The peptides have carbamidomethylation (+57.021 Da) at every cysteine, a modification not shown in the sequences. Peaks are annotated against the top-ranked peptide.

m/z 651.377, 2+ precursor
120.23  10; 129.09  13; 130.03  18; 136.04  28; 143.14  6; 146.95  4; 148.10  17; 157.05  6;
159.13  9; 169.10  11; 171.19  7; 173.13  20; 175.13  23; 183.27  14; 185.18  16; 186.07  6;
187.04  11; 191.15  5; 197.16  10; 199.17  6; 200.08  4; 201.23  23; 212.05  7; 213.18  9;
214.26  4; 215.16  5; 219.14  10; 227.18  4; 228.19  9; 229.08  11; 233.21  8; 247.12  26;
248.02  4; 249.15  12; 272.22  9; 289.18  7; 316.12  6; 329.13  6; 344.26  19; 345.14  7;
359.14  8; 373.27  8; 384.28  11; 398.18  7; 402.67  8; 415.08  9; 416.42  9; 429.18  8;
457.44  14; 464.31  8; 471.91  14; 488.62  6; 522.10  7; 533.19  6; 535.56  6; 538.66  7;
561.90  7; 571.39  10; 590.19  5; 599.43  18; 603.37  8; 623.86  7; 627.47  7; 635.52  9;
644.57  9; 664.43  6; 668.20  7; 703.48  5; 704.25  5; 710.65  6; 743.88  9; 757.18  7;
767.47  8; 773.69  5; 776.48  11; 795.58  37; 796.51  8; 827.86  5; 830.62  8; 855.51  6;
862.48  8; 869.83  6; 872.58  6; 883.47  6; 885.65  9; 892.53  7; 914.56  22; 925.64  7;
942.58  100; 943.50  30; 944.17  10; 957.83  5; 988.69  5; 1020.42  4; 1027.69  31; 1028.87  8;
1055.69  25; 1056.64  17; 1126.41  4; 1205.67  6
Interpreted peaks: b_8 (942.58) | b_7 (795.58) | a_9 (1027.69) | b_8 isotope (943.50) | y_2 (247.12) | b_9 (1055.69) | a_8 (914.56) | b_5 (599.43) | y_1-H2O (130.03) | b_9 isotope (1056.64) | y_1 (148.10) | b_8++ (471.91) | y_2-H2O (229.08) | immonium F (120.23) | a_5 (571.39) | b_3 (373.27) | b_7 isotope (796.51) | b_8-NH3 (925.64) | b_2-H2O (199.17) | y_6 (703.48)
Leading candidate: TDRLIPVFIVE
Estimated confidence: very strong
Monoisotopic mass: 1300.7391 Da; Share of listed intensity explained: 38%; Backbone bonds with an ion: 6 of 10; Species: Mycolicibacterium smegmatis; Precursor neutral mass: 1300.739 Da; Residues whose order the peaks leave open: T1-R3, P6-V7

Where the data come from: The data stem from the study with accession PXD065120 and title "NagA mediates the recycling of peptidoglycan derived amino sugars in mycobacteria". The sample under study is from Mycolicibacterium smegmatis. Experimental condition: material: whole cells; medium: Middlebrook 7H9; time: mid-exponential phase (OD600 0.8); genotype: wild type. Cleavage enzyme: trypsin. These spectra were measured on Orbitrap Fusion. Fragment m/z values are accurate only to about 0.5.